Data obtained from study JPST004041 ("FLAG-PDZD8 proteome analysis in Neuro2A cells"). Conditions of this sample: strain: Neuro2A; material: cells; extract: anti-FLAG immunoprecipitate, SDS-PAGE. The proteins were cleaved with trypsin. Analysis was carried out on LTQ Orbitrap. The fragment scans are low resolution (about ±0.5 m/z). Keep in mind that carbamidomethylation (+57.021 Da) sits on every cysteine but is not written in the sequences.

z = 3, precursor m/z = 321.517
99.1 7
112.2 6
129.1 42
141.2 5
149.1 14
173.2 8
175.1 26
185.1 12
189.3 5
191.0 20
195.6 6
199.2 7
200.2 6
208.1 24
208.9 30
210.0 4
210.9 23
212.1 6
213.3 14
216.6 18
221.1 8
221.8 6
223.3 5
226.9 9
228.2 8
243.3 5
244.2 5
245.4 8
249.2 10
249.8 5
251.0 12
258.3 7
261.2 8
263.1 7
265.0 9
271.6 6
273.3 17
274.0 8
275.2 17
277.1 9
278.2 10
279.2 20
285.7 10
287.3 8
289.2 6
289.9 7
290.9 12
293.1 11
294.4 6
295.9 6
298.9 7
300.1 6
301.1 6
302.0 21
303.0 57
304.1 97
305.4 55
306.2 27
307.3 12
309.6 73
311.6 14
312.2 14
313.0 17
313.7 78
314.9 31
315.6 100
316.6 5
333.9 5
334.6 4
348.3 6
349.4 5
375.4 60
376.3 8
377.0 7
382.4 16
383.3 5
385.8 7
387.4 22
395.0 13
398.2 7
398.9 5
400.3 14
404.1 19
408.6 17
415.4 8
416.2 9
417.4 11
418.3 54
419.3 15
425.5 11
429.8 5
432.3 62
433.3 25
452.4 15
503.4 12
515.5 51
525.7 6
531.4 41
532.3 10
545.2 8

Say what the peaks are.
175.1 y1 +R | 304.1 y2 +E | 432.3 y3 +K | 273.3 y4++ +L | 404.1 y7++ +SSS | 418.3 b4 | 531.4 b5 +L | 129.1 a1 | 395.0 b7++ or y7-H2O++ | 315.6 p-H2O+++ | 419.3 b4 iso1 | 433.3 y3 iso1 | 532.3 b5 iso1

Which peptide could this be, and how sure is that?
RSSSLKER, probability 99%

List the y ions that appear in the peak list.
y1, y2, y3, y4 and y7.

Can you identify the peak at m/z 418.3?
The annotation at m/z 418.3 is b4, which stands for the first 4 residues (RSSS), charge 1+.

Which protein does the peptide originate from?
LIM domain and actin-binding protein 1 (Lima1, Q9ERG0), residues 578 to 585.

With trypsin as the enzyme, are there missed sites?
2, after R1 and K6.